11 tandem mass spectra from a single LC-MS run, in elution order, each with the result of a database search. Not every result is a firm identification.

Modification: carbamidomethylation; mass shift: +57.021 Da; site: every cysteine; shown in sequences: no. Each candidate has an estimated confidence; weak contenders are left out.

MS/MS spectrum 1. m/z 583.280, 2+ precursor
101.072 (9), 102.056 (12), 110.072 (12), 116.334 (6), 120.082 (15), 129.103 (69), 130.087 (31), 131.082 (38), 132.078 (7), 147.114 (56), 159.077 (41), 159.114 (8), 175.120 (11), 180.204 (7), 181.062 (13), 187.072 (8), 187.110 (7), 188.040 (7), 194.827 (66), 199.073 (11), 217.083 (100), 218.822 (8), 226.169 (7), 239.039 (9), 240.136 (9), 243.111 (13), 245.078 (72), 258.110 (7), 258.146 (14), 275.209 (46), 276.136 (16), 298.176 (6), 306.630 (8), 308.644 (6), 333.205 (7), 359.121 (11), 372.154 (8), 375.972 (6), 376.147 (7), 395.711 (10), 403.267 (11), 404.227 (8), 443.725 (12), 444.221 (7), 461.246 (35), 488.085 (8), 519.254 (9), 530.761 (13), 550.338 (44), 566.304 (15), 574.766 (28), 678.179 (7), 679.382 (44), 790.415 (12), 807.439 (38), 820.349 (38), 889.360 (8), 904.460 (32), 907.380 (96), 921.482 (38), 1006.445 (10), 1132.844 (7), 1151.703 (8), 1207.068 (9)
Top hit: DENQEFQKK
Confidence: 0.99
PTMs: none
Calculated monoisotopic mass: 1164.5411 Da
Peaks accounted for:
101.072 9 imm(Q)
102.056 12 imm(E)
110.072 12 ?
116.334 6 ?
120.082 15 imm(F)
129.103 69 y1-18
130.087 31 y1-17
131.082 38 ?
132.078 7 ?
147.114 56 y1
159.077 41 ?
159.114 8 ?
175.120 11 ?
180.204 7 ?
181.062 13 ?
187.072 8 ?
187.110 7 ?
188.040 7 ?
194.827 66 ?
199.073 11 ?
217.083 100 a2
218.822 8 ?
226.169 7 ?
239.039 9 ?
240.136 9 ?
243.111 13 internal NQ
245.078 72 b2
258.110 7 internal QE
258.146 14 ?
275.209 46 y2
276.136 16 internal FQ
298.176 6 ?
306.630 8 ?
308.644 6 ?
333.205 7 ?
359.121 11 b3
372.154 8 internal ENQ
375.972 6 ?
376.147 7 ?
395.711 10 y6-17^2
403.267 11 y3
404.227 8 y6^2
443.725 12 ?
444.221 7 ?
461.246 35 y7^2
488.085 8 ?
519.254 9 ?
530.761 13 ?
550.338 44 y4
566.304 15 ?
574.766 28 parent-17^2
678.179 7 ?
679.382 44 y5
790.415 12 y6-17
807.439 38 y6
820.349 38 ?
889.360 8 ?
904.460 32 y7-17
907.380 96 ?
921.482 38 y7
1006.445 10 ?
1132.844 7 ?
1151.703 8 ?
1207.068 9 ?

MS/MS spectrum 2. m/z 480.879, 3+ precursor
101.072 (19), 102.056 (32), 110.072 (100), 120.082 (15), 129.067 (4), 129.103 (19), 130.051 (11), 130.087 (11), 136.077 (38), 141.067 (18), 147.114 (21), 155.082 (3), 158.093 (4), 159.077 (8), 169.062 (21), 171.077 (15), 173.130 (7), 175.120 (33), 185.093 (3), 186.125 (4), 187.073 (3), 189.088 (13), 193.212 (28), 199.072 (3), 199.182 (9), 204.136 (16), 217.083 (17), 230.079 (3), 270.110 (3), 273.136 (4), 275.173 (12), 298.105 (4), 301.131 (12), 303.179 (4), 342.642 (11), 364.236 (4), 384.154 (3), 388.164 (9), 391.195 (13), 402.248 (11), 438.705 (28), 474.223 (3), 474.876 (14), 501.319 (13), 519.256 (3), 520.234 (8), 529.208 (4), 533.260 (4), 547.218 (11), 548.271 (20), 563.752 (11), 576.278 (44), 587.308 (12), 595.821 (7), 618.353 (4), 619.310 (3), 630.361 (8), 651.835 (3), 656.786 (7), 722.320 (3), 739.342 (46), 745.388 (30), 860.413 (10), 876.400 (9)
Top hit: QGQ[+0.9840]SYHYGQTDR
Confidence: 0.70
Other contenders: Q[+0.9840]GQSYHYGQTDR (0.30)
Peaks accounted for, assuming the first:
101.072 19 a1
102.056 32 ?
110.072 100 imm(H)
120.082 15 ?
129.067 4 ?
129.103 19 ?
130.051 11 ?
130.087 11 ?
136.077 38 imm(Y)
141.067 18 ?
147.114 21 ?
155.082 3 ?
158.093 4 a2
159.077 8 internal GQ[+0.9840]-28
169.062 21 b2-17
171.077 15 ?
173.130 7 ?
175.120 33 y1
185.093 3 ?
186.125 4 ?
187.073 3 internal GQ[+0.9840]
189.088 13 internal Q[+0.9840]S-28
193.212 28 ?
199.072 3 internal Q[+0.9840]S-18
199.182 9 ?
204.136 16 ?
217.083 17 internal Q[+0.9840]S
230.079 3 ?
270.110 3 ?
273.136 4 internal YH-28
275.173 12 ?
298.105 4 b3-17
301.131 12 internal YH
303.179 4 ?
342.642 11 b6-18^2
364.236 4 ?
384.154 3 b4-18
388.164 9 internal SYH
391.195 13 y3
402.248 11 ?
438.705 28 y7^2
474.223 3 ?
474.876 14 parent-18^3
501.319 13 ?
519.256 3 y4
520.234 8 y8^2
529.208 4 ?
533.260 4 ?
547.218 11 b5-18
548.271 20 ?
563.752 11 y9^2
576.278 44 y5
587.308 12 ?
595.821 7 ?
618.353 4 ?
619.310 3 ?
630.361 8 ?
651.835 3 ?
656.786 7 y11^2
722.320 3 y6-17
739.342 46 y6
745.388 30 ?
860.413 10 ?
876.400 9 y7

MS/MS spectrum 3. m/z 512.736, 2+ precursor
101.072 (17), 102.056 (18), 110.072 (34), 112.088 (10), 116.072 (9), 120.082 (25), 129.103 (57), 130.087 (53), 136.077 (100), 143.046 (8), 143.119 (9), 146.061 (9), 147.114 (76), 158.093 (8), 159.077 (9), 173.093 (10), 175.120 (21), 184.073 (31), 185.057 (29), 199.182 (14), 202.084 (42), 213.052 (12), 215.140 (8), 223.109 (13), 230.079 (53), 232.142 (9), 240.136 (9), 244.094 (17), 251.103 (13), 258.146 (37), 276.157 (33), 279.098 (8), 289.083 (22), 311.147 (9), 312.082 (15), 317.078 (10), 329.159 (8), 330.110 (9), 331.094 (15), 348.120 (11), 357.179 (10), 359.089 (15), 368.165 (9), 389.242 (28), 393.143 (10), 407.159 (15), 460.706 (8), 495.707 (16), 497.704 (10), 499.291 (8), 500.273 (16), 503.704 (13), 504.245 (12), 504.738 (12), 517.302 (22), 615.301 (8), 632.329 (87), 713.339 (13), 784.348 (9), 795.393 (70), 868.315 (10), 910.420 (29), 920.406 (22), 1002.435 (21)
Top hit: NDYDQLQ[+0.9840]K
Confidence: 0.99
PTMs: deamidation on Q7
Calculated monoisotopic mass: 1023.4509 Da
Peaks accounted for:
101.072 17 imm(Q)
102.056 18 ?
110.072 34 ?
112.088 10 ?
116.072 9 ?
120.082 25 ?
129.103 57 y1-18
130.087 53 y1-17
136.077 100 imm(Y)
143.046 8 ?
143.119 9 ?
146.061 9 ?
147.114 76 y1
158.093 8 ?
159.077 9 ?
173.093 10 ?
175.120 21 ?
184.073 31 ?
185.057 29 ?
199.182 14 ?
202.084 42 a2
213.052 12 b2-17
215.140 8 ?
223.109 13 ?
230.079 53 b2
232.142 9 ?
240.136 9 ?
244.094 17 internal DQ
251.103 13 internal DY-28
258.146 37 y2-18
276.157 33 y2
279.098 8 internal DY
289.083 22 ?
311.147 9 ?
312.082 15 ?
317.078 10 ?
329.159 8 ?
330.110 9 ?
331.094 15 ?
348.120 11 ?
357.179 10 internal DQL
359.089 15 ?
368.165 9 ?
389.242 28 y3
393.143 10 b3
407.159 15 internal YDQ
460.706 8 ?
495.707 16 ?
497.704 10 ?
499.291 8 y4-18
500.273 16 y4-17
503.704 13 ?
504.245 12 ?
504.738 12 ?
517.302 22 y4
615.301 8 y5-17
632.329 87 y5
713.339 13 ?
784.348 9 ?
795.393 70 y6
868.315 10 ?
910.420 29 y7
920.406 22 ?
1002.435 21 ?

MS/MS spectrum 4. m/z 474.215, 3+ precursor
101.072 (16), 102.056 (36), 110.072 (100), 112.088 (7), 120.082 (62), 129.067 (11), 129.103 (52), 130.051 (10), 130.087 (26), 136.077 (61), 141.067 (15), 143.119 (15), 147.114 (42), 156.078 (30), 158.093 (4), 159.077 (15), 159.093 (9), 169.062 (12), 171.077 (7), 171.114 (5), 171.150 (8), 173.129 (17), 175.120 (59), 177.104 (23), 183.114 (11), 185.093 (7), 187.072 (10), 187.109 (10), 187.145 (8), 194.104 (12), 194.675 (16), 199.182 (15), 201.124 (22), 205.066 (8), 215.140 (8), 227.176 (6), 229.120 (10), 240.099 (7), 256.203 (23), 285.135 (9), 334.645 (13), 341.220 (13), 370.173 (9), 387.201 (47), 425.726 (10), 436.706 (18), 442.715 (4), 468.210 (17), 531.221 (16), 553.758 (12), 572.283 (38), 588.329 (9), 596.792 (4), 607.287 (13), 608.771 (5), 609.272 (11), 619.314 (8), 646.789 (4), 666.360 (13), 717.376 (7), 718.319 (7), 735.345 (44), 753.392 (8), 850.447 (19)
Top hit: Q[+0.9840]GQSFHYGQPDR
Confidence: 0.55
Other contenders: QGQ[+0.9840]SFHYGQPDR (0.45)
Peaks accounted for, assuming the first:
101.072 16 imm(Q)
102.056 36 a1
110.072 100 imm(H)
112.088 7 imm(R-17)
120.082 62 imm(F)
129.067 11 ?
129.103 52 ?
130.051 10 ?
130.087 26 ?
136.077 61 imm(Y)
141.067 15 ?
143.119 15 ?
147.114 42 ?
156.078 30 ?
158.093 4 y1-17
159.077 15 a2
159.093 9 ?
169.062 12 b2-18
171.077 7 ?
171.114 5 ?
171.150 8 ?
173.129 17 ?
175.120 59 y1
177.104 23 ?
183.114 11 ?
185.093 7 ?
187.072 10 b2
187.109 10 ?
187.145 8 ?
194.104 12 y3^2
194.675 16 ?
199.182 15 ?
201.124 22 ?
205.066 8 ?
215.140 8 ?
227.176 6 ?
229.120 10 ?
240.099 7 ?
256.203 23 ?
285.135 9 internal FH
334.645 13 b6-18^2
341.220 13 ?
370.173 9 y3-17
387.201 47 y3
425.726 10 ?
436.706 18 y7^2
442.715 4 ?
468.210 17 parent-18^3
531.221 16 b5-18
553.758 12 y9^2
572.283 38 y5
588.329 9 ?
596.792 4 ?
607.287 13 ?
608.771 5 ?
609.272 11 y10-17^2
619.314 8 ?
646.789 4 ?
666.360 13 ?
717.376 7 ?
718.319 7 y6-17
735.345 44 y6
753.392 8 ?
850.447 19 ?

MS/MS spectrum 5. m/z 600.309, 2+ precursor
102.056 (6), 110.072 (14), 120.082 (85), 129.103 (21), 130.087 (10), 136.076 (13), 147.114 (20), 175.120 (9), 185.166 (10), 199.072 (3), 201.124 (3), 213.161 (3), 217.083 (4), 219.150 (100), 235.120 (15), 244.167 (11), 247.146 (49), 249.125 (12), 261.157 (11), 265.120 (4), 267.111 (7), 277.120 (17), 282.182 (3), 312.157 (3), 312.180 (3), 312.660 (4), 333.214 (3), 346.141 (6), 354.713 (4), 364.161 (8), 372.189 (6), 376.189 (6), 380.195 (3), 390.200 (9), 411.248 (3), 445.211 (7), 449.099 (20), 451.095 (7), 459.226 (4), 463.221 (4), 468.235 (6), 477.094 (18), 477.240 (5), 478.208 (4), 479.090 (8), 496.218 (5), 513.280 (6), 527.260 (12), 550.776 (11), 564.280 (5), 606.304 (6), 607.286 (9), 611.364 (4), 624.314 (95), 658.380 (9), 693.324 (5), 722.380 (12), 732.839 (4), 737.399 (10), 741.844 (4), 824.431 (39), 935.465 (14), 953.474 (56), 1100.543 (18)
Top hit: VFQ[+0.9840]SLPHENK
Confidence: 0.99
PTMs: deamidation on Q3
Calculated monoisotopic mass: 1198.5982 Da
Peaks accounted for:
102.056 6 imm(E)
110.072 14 imm(H)
120.082 85 imm(F)
129.103 21 y1-18
130.087 10 y1-17
136.076 13 ?
147.114 20 y1
175.120 9 ?
185.166 10 ?
199.072 3 internal Q[+0.9840]S-18
201.124 3 internal SL
213.161 3 ?
217.083 4 internal Q[+0.9840]S
219.150 100 a2
235.120 15 internal PH
244.167 11 ?
247.146 49 b2
249.125 12 internal FQ[+0.9840]-28
261.157 11 y2
265.120 4 ?
267.111 7 internal HE
277.120 17 internal FQ[+0.9840]
282.182 3 ?
312.157 3 ?
312.180 3 ?
312.660 4 y5^2
333.214 3 ?
346.141 6 ?
354.713 4 ?
364.161 8 internal PHE
372.189 6 y3-18
376.189 6 b3
380.195 3 ?
390.200 9 y3
411.248 3 ?
445.211 7 b4-18
449.099 20 ?
451.095 7 ?
459.226 4 ?
463.221 4 b4
468.235 6 y8-18^2
477.094 18 ?
477.240 5 y8^2
478.208 4 internal PHEN
479.090 8 ?
496.218 5 ?
513.280 6 ?
527.260 12 y4
550.776 11 y9^2
564.280 5 ?
606.304 6 y5-18
607.286 9 y5-17
611.364 4 ?
624.314 95 y5
658.380 9 ?
693.324 5 ?
722.380 12 ?
732.839 4 ?
737.399 10 y6
741.844 4 ?
824.431 39 y7
935.465 14 y8-18
953.474 56 y8
1100.543 18 y9

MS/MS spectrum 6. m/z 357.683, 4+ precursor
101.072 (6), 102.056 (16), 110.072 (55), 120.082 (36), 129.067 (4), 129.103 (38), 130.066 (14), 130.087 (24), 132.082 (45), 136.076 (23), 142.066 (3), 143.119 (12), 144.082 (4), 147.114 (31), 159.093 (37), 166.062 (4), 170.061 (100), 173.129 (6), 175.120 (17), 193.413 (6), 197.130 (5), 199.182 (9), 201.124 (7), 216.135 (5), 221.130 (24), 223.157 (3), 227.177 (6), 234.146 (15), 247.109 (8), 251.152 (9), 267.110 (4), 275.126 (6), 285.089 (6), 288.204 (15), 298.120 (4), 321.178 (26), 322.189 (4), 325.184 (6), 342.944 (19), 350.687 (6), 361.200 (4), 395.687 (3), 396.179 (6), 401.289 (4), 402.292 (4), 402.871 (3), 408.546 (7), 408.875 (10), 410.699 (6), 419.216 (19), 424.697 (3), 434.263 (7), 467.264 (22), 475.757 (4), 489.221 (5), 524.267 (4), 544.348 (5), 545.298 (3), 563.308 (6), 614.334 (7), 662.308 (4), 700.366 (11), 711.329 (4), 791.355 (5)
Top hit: WQYLHHELSSK
Confidence: 0.99
PTMs: none
Calculated monoisotopic mass: 1426.6993 Da
Peaks accounted for:
101.072 6 imm(Q)
102.056 16 imm(E)
110.072 55 imm(H)
120.082 36 ?
129.067 4 ?
129.103 38 y1-18
130.066 14 ?
130.087 24 y1-17
132.082 45 ?
136.076 23 imm(Y)
142.066 3 ?
143.119 12 ?
144.082 4 ?
147.114 31 y1
159.093 37 imm(W)
166.062 4 ?
170.061 100 ?
173.129 6 ?
175.120 17 ?
193.413 6 ?
197.130 5 ?
199.182 9 ?
201.124 7 ?
216.135 5 y2-18
221.130 24 ?
223.157 3 ?
227.177 6 ?
234.146 15 y2
247.109 8 ?
251.152 9 ?
267.110 4 ?
275.126 6 ?
285.089 6 ?
288.204 15 ?
298.120 4 b2-17
321.178 26 y3
322.189 4 ?
325.184 6 ?
342.944 19 ?
350.687 6 y6^2
361.200 4 ?
395.687 3 ?
396.179 6 ?
401.289 4 ?
402.292 4 ?
402.871 3 ?
408.546 7 ?
408.875 10 ?
410.699 6 y7-17^2
419.216 19 y7^2
424.697 3 b6-17^2
434.263 7 y4
467.264 22 ?
475.757 4 y8^2
489.221 5 b7-17^2
524.267 4 ?
544.348 5 ?
545.298 3 y5-18
563.308 6 y5
614.334 7 ?
662.308 4 ?
700.366 11 y6
711.329 4 b5-17
791.355 5 ?

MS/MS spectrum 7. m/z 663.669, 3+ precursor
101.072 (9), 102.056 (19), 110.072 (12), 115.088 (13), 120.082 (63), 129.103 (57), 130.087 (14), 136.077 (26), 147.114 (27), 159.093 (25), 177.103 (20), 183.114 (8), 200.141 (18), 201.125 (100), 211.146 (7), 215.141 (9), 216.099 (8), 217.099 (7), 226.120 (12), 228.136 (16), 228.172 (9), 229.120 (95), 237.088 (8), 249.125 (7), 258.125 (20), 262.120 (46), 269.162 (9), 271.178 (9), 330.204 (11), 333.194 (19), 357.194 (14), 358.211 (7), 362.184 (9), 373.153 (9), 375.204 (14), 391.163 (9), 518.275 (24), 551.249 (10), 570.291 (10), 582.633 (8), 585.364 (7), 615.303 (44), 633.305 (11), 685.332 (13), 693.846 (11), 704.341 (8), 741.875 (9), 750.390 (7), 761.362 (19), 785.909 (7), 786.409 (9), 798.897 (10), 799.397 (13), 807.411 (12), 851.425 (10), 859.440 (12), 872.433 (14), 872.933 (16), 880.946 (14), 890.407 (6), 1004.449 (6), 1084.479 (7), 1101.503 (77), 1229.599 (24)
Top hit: VEFNIR[+0.9840]KPNEGADGQWK
Confidence: 0.85
Other contenders: VEFN[+0.9840]IRKPNEGADGQWK (0.15)
PTMs: citrullination on R6
Calculated monoisotopic mass: 1987.9752 Da
Peaks accounted for, assuming the first:
101.072 9 imm(Q)
102.056 19 imm(E)
110.072 12 ?
115.088 13 ?
120.082 63 imm(F)
129.103 57 y1-18
130.087 14 y1-17
136.077 26 ?
147.114 27 y1
159.093 25 imm(W)
177.103 20 ?
183.114 8 ?
200.141 18 internal NI-28
201.125 100 a2
211.146 7 ?
215.141 9 ?
216.099 8 ?
217.099 7 ?
226.120 12 ?
228.136 16 internal NI
228.172 9 ?
229.120 95 b2
237.088 8 ?
249.125 7 ?
258.125 20 ?
262.120 46 internal FN
269.162 9 ?
271.178 9 internal IR[+0.9840]
330.204 11 ?
333.194 19 y2
357.194 14 ?
358.211 7 ?
362.184 9 ?
373.153 9 internal EFN-18
375.204 14 internal FNI
391.163 9 internal EFN
518.275 24 y4
551.249 10 ?
570.291 10 ?
582.633 8 ?
585.364 7 ?
615.303 44 y11^2
633.305 11 y5
685.332 13 y12-17^2
693.846 11 y12^2
704.341 8 y6
741.875 9 y13-17^2
750.390 7 y13^2
761.362 19 y7
785.909 7 ?
786.409 9 ?
798.897 10 y14-17^2
799.397 13 y14-17^2 M+1
807.411 12 y14^2
851.425 10 ?
859.440 12 ?
872.433 14 y15-17^2
872.933 16 y15-17^2 M+1
880.946 14 y15^2
890.407 6 y8
1004.449 6 y9
1084.479 7 y10-17
1101.503 77 y10
1229.599 24 y11

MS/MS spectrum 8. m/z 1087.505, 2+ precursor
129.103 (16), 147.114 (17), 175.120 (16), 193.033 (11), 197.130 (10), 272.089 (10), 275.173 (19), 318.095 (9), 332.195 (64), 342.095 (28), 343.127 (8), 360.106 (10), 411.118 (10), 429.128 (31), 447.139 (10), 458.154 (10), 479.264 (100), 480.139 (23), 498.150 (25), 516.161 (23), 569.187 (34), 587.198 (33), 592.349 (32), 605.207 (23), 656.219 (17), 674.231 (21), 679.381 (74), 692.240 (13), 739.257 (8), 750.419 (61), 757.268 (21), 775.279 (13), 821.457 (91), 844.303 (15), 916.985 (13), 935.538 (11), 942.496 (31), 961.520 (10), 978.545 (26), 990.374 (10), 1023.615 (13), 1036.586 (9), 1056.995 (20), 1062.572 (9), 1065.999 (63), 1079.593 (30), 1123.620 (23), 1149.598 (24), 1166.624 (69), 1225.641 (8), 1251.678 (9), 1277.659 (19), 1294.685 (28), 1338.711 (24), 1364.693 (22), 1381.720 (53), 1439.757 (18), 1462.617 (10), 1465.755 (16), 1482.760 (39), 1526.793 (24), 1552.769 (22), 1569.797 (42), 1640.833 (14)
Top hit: EDDSSASTSQSTR[+0.9840]AASIFGGAK
Confidence: 0.99
PTMs: citrullination on R13
Calculated monoisotopic mass: 2172.9771 Da
Peaks accounted for:
129.103 16 y1-18
147.114 17 y1
175.120 16 ?
193.033 11 ?
197.130 10 ?
272.089 10 ?
275.173 19 y3
318.095 9 internal DDS
332.195 64 y4
342.095 28 b3-18
343.127 8 ?
360.106 10 b3
411.118 10 ?
429.128 31 b4-18
447.139 10 b4
458.154 10 ?
479.264 100 y5
480.139 23 ?
498.150 25 ?
516.161 23 b5-18
569.187 34 ?
587.198 33 b6-18
592.349 32 y6
605.207 23 b6
656.219 17 ?
674.231 21 b7-18
679.381 74 y7
692.240 13 b7
739.257 8 ?
750.419 61 y8
757.268 21 ?
775.279 13 b8-18
821.457 91 y9
844.303 15 ?
916.985 13 ?
935.538 11 ?
942.496 31 ?
961.520 10 y10-17
978.545 26 y10
990.374 10 b10-18
1023.615 13 ?
1036.586 9 ?
1056.995 20 ?
1062.572 9 y11-17
1065.999 63 ?
1079.593 30 y11
1123.620 23 ?
1149.598 24 y12-17
1166.624 69 y12
1225.641 8 ?
1251.678 9 ?
1277.659 19 y13-17
1294.685 28 y13
1338.711 24 ?
1364.693 22 y14-17
1381.720 53 y14
1439.757 18 ?
1462.617 10 ?
1465.755 16 ?
1482.760 39 y15
1526.793 24 ?
1552.769 22 y16-17
1569.797 42 y16
1640.833 14 y17

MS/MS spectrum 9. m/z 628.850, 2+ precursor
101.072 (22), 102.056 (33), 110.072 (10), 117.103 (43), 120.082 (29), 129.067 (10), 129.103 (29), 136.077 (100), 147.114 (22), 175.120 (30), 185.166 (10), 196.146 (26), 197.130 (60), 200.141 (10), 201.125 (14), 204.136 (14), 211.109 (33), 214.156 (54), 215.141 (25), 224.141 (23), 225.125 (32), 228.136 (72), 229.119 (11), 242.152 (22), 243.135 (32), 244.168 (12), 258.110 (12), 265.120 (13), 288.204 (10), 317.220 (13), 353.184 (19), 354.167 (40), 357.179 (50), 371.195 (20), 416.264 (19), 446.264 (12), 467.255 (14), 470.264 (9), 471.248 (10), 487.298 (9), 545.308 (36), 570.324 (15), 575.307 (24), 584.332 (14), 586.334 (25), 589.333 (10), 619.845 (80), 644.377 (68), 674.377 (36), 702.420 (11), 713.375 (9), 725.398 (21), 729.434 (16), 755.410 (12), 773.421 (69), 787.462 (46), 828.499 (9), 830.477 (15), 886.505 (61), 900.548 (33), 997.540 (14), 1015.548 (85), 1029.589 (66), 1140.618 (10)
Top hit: QLELEVQ[+0.9840]QLR
Confidence: 0.95
PTMs: deamidation on Q7
Calculated monoisotopic mass: 1255.6772 Da
Peaks accounted for:
101.072 22 a1
102.056 33 imm(E)
110.072 10 ?
117.103 43 ?
120.082 29 ?
129.067 10 ?
129.103 29 ?
136.077 100 ?
147.114 22 ?
175.120 30 y1
185.166 10 ?
196.146 26 ?
197.130 60 ?
200.141 10 ?
201.125 14 internal EV-28
204.136 14 ?
211.109 33 internal EV-18
214.156 54 a2
215.141 25 internal LE-28
224.141 23 b2-18
225.125 32 b2-17
228.136 72 ?
229.119 11 internal EV
242.152 22 b2
243.135 32 internal LE
244.168 12 ?
258.110 12 internal Q[+0.9840]Q
265.120 13 ?
288.204 10 y2
317.220 13 ?
353.184 19 b3-18
354.167 40 b3-17
357.179 50 internal VQ[+0.9840]Q
371.195 20 b3
416.264 19 y3
446.264 12 ?
467.255 14 b4-17
470.264 9 internal VQ[+0.9840]QL
471.248 10 internal ELEV
487.298 9 ?
545.308 36 y4
570.324 15 ?
575.307 24 ?
584.332 14 ?
586.334 25 ?
589.333 10 ?
619.845 80 parent-18^2
644.377 68 y5
674.377 36 ?
702.420 11 ?
713.375 9 ?
725.398 21 ?
729.434 16 ?
755.410 12 y6-18
773.421 69 y6
787.462 46 ?
828.499 9 ?
830.477 15 ?
886.505 61 y7
900.548 33 ?
997.540 14 y8-18
1015.548 85 y8
1029.589 66 ?
1140.618 10 ?

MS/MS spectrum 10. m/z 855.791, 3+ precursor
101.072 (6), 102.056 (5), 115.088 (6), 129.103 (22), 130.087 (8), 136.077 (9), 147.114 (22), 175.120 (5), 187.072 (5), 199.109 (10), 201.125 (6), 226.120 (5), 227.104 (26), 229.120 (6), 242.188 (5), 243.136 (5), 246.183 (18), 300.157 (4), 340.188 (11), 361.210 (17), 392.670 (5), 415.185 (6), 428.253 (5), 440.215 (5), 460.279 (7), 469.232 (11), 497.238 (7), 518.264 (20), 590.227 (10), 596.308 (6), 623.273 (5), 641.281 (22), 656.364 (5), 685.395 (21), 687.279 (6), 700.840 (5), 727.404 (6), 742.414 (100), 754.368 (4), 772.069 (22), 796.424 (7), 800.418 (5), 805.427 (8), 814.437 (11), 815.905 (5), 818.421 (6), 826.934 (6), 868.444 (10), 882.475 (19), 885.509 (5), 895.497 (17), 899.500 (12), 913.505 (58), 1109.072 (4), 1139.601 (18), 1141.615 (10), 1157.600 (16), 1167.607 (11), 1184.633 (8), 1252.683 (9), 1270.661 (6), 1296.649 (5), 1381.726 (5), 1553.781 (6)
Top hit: LKGEIDASVPELEGDLR[+0.9840]GPQVDVK
Confidence: 0.99
PTMs: citrullination on R17
Calculated monoisotopic mass: 2564.3334 Da
Peaks accounted for:
101.072 6 imm(Q)
102.056 5 imm(E)
115.088 6 ?
129.103 22 y1-18
130.087 8 y1-17
136.077 9 ?
147.114 22 y1
175.120 5 ?
187.072 5 internal GE
199.109 10 internal PE-28
201.125 6 internal ID-28
226.120 5 internal PQ
227.104 26 internal PE
229.120 6 internal ID
242.188 5 b2
243.136 5 internal EI
246.183 18 y2
300.157 4 internal GEI
340.188 11 internal PEL
361.210 17 y3
392.670 5 ?
415.185 6 internal GEID
428.253 5 b4
440.215 5 internal PQVD
460.279 7 y4
469.232 11 internal PELE
497.238 7 ?
518.264 20 ?
590.227 10 ?
596.308 6 ?
623.273 5 ?
641.281 22 internal PELEGD
656.364 5 b6
685.395 21 y6
687.279 6 ?
700.840 5 ?
727.404 6 b7
742.414 100 y7
754.368 4 ?
772.069 22 ?
796.424 7 b8-18
800.418 5 ?
805.427 8 ?
814.437 11 b8
815.905 5 ?
818.421 6 y15-17^2
826.934 6 y15^2
868.444 10 ?
882.475 19 y8-17
885.509 5 a9
895.497 17 b9-18
899.500 12 y8
913.505 58 b9
1109.072 4 ?
1139.601 18 b11
1141.615 10 ?
1157.600 16 ?
1167.607 11 y11-17
1184.633 8 y11
1252.683 9 b12
1270.661 6 ?
1296.649 5 y12-17
1381.726 5 b13
1553.781 6 b15

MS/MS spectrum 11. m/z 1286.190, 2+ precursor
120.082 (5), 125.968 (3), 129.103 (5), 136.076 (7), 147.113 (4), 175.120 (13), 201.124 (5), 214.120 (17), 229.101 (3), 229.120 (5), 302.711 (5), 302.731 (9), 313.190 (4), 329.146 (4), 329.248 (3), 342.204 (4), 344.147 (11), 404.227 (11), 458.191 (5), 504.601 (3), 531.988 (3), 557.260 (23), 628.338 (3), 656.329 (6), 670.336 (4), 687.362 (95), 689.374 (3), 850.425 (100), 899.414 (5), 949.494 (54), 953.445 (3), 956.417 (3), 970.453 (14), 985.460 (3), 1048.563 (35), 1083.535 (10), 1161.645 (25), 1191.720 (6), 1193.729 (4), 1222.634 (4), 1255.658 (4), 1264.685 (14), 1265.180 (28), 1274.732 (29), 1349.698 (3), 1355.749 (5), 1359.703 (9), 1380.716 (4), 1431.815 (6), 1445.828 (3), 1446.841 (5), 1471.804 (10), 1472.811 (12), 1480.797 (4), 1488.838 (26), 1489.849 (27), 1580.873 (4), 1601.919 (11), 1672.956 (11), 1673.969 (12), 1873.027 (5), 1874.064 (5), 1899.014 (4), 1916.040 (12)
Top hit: VNVDEVGGEALGR[+0.9840]LLVVYPWTQR
Confidence: 0.99
PTMs: citrullination on R13
Calculated monoisotopic mass: 2570.3493 Da
Peaks accounted for:
120.082 5 ?
125.968 3 ?
129.103 5 ?
136.076 7 imm(Y)
147.113 4 ?
175.120 13 y1
201.124 5 internal EV-28
214.120 17 b2
229.101 3 ?
229.120 5 internal EV
302.711 5 ?
302.731 9 ?
313.190 4 b3
329.146 4 internal NVD
329.248 3 ?
342.204 4 ?
344.147 11 internal VDE
404.227 11 y3
458.191 5 internal NVDE
504.601 3 ?
531.988 3 ?
557.260 23 b5
628.338 3 a6
656.329 6 b6
670.336 4 y5-17
687.362 95 y5
689.374 3 ?
850.425 100 y6
899.414 5 b9
949.494 54 y7
953.445 3 ?
956.417 3 ?
970.453 14 b10
985.460 3 ?
1048.563 35 y8
1083.535 10 b11
1161.645 25 y9
1191.720 6 ?
1193.729 4 ?
1222.634 4 ?
1255.658 4 ?
1264.685 14 ?
1265.180 28 ?
1274.732 29 y10
1349.698 3 ?
1355.749 5 ?
1359.703 9 ?
1380.716 4 ?
1431.815 6 y11
1445.828 3 ?
1446.841 5 ?
1471.804 10 y12-17
1472.811 12 y12-17 M+1
1480.797 4 ?
1488.838 26 y12
1489.849 27 y12 M+1
1580.873 4 ?
1601.919 11 y13
1672.956 11 y14
1673.969 12 y14 M+1
1873.027 5 ?
1874.064 5 ?
1899.014 4 y17-17
1916.040 12 y17

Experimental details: Biological source: Homo sapiens. Proteolysis: trypsin. Fragmentation: HCD.